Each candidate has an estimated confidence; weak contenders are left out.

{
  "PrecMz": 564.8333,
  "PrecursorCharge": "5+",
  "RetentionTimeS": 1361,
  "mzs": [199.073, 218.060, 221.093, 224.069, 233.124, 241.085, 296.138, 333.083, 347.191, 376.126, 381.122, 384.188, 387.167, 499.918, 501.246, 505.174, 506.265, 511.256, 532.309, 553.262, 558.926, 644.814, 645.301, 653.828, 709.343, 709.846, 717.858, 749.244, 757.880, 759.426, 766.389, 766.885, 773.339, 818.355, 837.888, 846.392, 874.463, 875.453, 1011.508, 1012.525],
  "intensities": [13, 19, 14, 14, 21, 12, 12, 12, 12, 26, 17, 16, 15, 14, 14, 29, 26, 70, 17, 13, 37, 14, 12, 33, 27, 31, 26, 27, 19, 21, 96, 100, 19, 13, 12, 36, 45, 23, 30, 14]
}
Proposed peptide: TGGC[+57.0215]EEDC[+57.0215]GYC[+57.0215]PQSAHHDAGVK[+57.0215]AEK, probability 0.85
Modifications: carbamidomethylation on C4, carbamidomethylation on C8, carbamidomethylation on C11 and carbamidomethylation on K22; Molecular formula: C112H170N36O44S3; Error: -1.2 ppm; Observed mass: 2819.130 Da; Order taken from the database: T1-C4, E6-D7, C8-Y10, S14-H16, A19-V21, A23-K25
Annotated peaks: 766.885 = y14++ isotope, 766.389 = y14++, 511.256 = y14+++, 874.463 = y8, 846.392 = y15++, 653.828 = y12++, 709.846 = y13-NH3++ isotope, 1011.508 = y9, 505.174 = b5, 709.343 = y13-NH3++, 749.244 = b7, 506.265 = y9++, 717.858 = y13++, 376.126 = b4, 759.426 = y7, 757.880 = y14-NH3++, 218.060 = int(GC[+57.0215]), 381.122 = int(C[+57.0215]GY), 532.309 = y4, 384.188 = int(PQSA), 221.093 = int(GY), 644.814 = y12-H2O++, 347.191 = y3, 837.888 = y15-NH3++, 296.138 = int(SAH), 333.083 = int(DC[+57.0215]G)

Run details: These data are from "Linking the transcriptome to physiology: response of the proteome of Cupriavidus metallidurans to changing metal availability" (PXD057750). Taxonomy: Cupriavidus metallidurans CH34. Cupriavidus metallidurans CH34 and its plasmid-free derivative AE104 were challenged with a toxic metal mix or starved of metals with EDTA and compared with untreated controls. Label-free bottom-up proteomics measured the proteome changes after 3 hours (1.5 cell duplications), in soluble and membrane fractions. Conditions of this sample: medium: Tris-buffered mineral salt medium with sodium gluconate. Enzyme: trypsin. Instrument: Orbitrap Exploris 480; fragmentation: HCD.